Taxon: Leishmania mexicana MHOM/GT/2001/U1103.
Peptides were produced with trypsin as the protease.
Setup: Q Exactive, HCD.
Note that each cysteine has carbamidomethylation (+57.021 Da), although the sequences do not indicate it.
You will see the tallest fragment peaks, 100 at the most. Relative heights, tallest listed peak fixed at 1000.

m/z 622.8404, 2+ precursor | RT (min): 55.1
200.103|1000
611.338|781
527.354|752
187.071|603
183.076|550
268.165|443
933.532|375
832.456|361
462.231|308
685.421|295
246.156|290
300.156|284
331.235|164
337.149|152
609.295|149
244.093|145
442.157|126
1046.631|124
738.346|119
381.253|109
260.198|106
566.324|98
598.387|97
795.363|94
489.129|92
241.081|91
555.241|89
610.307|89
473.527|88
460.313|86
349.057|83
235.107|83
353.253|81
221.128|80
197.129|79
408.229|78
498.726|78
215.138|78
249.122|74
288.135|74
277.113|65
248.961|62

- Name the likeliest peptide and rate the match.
  * DALLNEESLLK	near certain, 99%

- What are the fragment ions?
  187.071 is b2, 300.156 is b3, 260.198 is y2, 460.313 is y4

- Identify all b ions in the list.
  b2 and b3.

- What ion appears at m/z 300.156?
  Peak at m/z 300.156, assigned b3: the first 3 residues (DAL), charge 1+.

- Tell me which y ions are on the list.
  y2 and y4.